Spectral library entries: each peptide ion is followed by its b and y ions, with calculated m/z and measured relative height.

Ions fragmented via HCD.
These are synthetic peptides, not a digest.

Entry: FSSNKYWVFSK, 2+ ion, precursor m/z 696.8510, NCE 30
<147.113, 42>[y1] <234.145, 94>[y2] <235.108, 34>[b2] <381.213, 100>[y3] <436.183, 8>[b4]
<457.214, 3>[b7^2] <479.263, 6>[y7^2] <480.282, 32>[y4] <506.748, 4>[b8^2] <536.285, 13>[y8^2]
<564.278, 12>[b5] <579.801, 57>[y9^2] <623.317, 89>[y10^2] <666.361, 45>[y5] <727.341, 23>[b6]
<829.424, 76>[y6] <913.420, 26>[b7] <957.519, 29>[y7] <1012.489, 50>[b8] <1071.562, 18>[y8]
<1158.594, 39>[y9] <1159.557, 29>[b9] <1245.626, 13>[y10] <1246.589, 7>[b10]

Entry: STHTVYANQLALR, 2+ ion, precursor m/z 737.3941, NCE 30
<175.119, 63>[y1] <326.146, 20>[b3] <427.194, 46>[b4] <526.262, 19>[b5] <643.354, 54>[y11^2]
<689.325, 20>[b6] <714.426, 16>[y6] <785.463, 37>[y7] <948.526, 100>[y8] <1047.595, 64>[y9]
<1148.642, 81>[y10]

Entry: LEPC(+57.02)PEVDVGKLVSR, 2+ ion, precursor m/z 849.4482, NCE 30
<175.119, 3>[y1] <243.134, 5>[b2] <262.151, 2>[y2] <599.843, 21>[y11^2] <659.420, 3>[y6]
<679.858, 11>[y12^2] <728.385, 100>[y13^2] <758.488, 4>[y7] <873.515, 7>[y8] <972.584, 4>[y9]
<1101.626, 1>[y10] <1198.679, 42>[y11] <1358.710, 4>[y12] <1455.762, 7>[y13]

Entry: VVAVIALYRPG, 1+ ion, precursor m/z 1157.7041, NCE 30
<173.092, 10>[y2] <270.181, 30>[b3] <329.193, 10>[y3] <369.250, 60>[b4] <482.334, 30>[b5]
<553.371, 76>[b6] <666.455, 32>[b7] <676.378, 11>[y6] <829.518, 14>[b8] <985.619, 100>[b9]

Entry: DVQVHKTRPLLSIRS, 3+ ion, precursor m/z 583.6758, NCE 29
<106.050, 34>[y1] <215.103, 22>[b2] <343.161, 35>[b3] <442.230, 9>[b4] <462.267, 3>[y4]
<482.770, 16>[b8^2] <521.822, 22>[y9^2] <579.289, 8>[b5] <585.870, 41>[y10^2] <654.399, 100>[y11^2]
<703.933, 56>[y12^2] <707.383, 9>[b6] <767.962, 50>[y13^2] <785.488, 8>[y7]

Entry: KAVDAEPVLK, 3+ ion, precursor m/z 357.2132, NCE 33
<147.113, 89>[y1] <200.139, 17>[b2] <228.663, 36>[y4^2] <260.197, 100>[y2] <299.208, 34>[b3]
<359.265, 27>[y3] <414.235, 40>[b4] <456.318, 72>[y4] <485.272, 53>[b5] <614.314, 6>[b6]

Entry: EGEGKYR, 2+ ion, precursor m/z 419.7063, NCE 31
<175.119, 32>[y1] <187.071, 25>[b2] <262.153, 59>[y4^2] <338.182, 83>[y2] <355.185, 54>[y6^2]
<466.277, 21>[y3] <523.299, 100>[y4] <652.341, 21>[y5] <709.363, 24>[y6]

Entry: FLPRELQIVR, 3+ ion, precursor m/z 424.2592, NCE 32
<175.119, 7>[y1] <261.160, 2>[b2] <274.187, 2>[y2] <387.271, 3>[y3] <457.283, 2>[y7^2]
<499.295, 1>[b8^2] <505.809, 100>[y8^2] <515.330, 2>[y4] <562.351, 5>[y9^2] <628.414, 2>[y5]
<643.356, 1>[b5] <756.440, 1>[b6] <757.457, 4>[y6] <884.499, 1>[b7]

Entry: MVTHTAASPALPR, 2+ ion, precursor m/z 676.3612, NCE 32
<175.119, 4>[y1] <231.116, 14>[b2] <272.172, 15>[y2] <332.164, 5>[b3] <385.256, 2>[y3]
<456.293, 1>[y4] <469.223, 13>[b4] <510.783, 34>[y10^2] <553.346, 23>[y5] <561.307, 23>[y11^2]
<570.270, 15>[b5] <610.841, 4>[y12^2] <640.378, 27>[y6] <641.308, 4>[b6] <711.415, 40>[y7]
<782.452, 78>[y8] <799.377, 4>[b8] <883.500, 100>[y9] <967.467, 3>[b10] <1020.559, 18>[y10]
<1080.551, 3>[b11] <1121.606, 16>[y11] <1220.675, 1>[y12]

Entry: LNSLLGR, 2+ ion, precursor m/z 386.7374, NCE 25
<175.119, 4>[y1] <228.134, 25>[b2] <229.658, 1>[y4^2] <232.140, 15>[y2] <273.174, 1>[y5^2]
<315.166, 8>[b3] <330.195, 1>[y6^2] <345.224, 48>[y3] <428.250, 1>[b4] <458.309, 18>[y4]
<545.341, 100>[y5] <659.383, 50>[y6]

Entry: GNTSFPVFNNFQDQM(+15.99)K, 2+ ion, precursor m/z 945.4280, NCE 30
<147.113, 4>[y1] <172.072, 11>[b2] <273.119, 14>[b3] <294.148, 7>[y2] <360.151, 11>[b4]
<422.207, 5>[y3] <507.220, 6>[b5] <537.234, 22>[y4] <665.292, 5>[y5] <692.322, 51>[y11^2]
<765.856, 12>[y12^2] <812.361, 6>[y6] <926.404, 16>[y7] <1040.447, 18>[y8] <1187.515, 35>[y9]
<1383.636, 100>[y11] <1530.705, 5>[y12]

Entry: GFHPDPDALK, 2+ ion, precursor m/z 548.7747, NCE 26
<147.113, 18>[y1] <260.197, 3>[y2] <331.234, 14>[y3] <342.156, 66>[b3] <419.180, 2>[b8^2]
<446.730, 58>[y8^2] <520.264, 3>[y9^2] <543.314, 44>[y5] <554.236, 24>[b5] <658.341, 6>[y6]
<755.393, 100>[y7] <766.315, 12>[b7] <837.353, 13>[b8] <892.452, 5>[y8] <950.437, 16>[b9]